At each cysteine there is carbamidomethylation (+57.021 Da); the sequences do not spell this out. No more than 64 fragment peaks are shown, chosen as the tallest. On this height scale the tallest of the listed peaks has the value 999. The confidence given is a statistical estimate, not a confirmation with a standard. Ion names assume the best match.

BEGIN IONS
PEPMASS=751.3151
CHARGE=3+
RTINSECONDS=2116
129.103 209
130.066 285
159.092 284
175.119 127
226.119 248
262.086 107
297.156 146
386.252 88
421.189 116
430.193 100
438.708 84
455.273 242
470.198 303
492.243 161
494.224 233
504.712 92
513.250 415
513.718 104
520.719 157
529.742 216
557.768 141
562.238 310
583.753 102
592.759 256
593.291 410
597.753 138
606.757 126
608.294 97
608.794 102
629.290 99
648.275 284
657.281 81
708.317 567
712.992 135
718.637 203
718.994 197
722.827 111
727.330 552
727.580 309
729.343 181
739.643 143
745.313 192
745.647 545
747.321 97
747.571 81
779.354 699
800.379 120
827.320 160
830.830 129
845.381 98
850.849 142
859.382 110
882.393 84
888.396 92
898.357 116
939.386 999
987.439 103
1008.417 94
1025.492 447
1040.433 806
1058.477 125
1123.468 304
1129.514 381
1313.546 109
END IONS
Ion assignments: [(175.119, "y1"), (492.243, "y4"), (593.291, "y5"), (708.317, "y6"), (779.354, "y7"), (1040.433, "y9"), (520.719, "y9++"), (386.252, "b3"), (939.386, "b8"), (470.198, "b8++"), (513.718, "b9++"), (606.757, "b10++"), (1313.546, "b11"), (657.281, "b11++"), (455.273, "b4-H3PO4"), (1008.417, "b9-H2O"), (504.712, "b9-H2O++"), (557.768, "b10-H3PO4++"), (597.753, "b10-H2O++"), (608.294, "b11-H3PO4++"), (648.275, "b11-H2O++"), (745.313, "p-H2O+++"), (745.647, "p-NH3+++"), (262.086, "int. TC"), (159.092, "imm(W)"), (608.794, "b11-H3PO4++ isotope")]
Suggested sequence: TRKS[+79.9663]PSSDSWTCADTSTER, 0.85; or TRKSPSS[+79.9663]DSWTCADTSTER, 0.05
Positional isomers that this scan does not fully resolve.
PTMs: phosphorylation on S4; Formula: C86H139N28O39PS; Bond coverage: 10 of 18; Protein's organism: Homo sapiens; Order taken from the database: T1-K3, S4-D8, S16-E18

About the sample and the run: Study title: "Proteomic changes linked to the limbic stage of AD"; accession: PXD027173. Sample: Homo sapiens. Sample conditions: material: brain tissue, entorhinal cortex; clinical group: Alzheimer's disease (Braak stage III-IV); extract: Fe(III)-IMAC phosphopeptide enrichment. The protease used was trypsin. The spectra come from Q Exactive HF, and fragmentation was by HCD.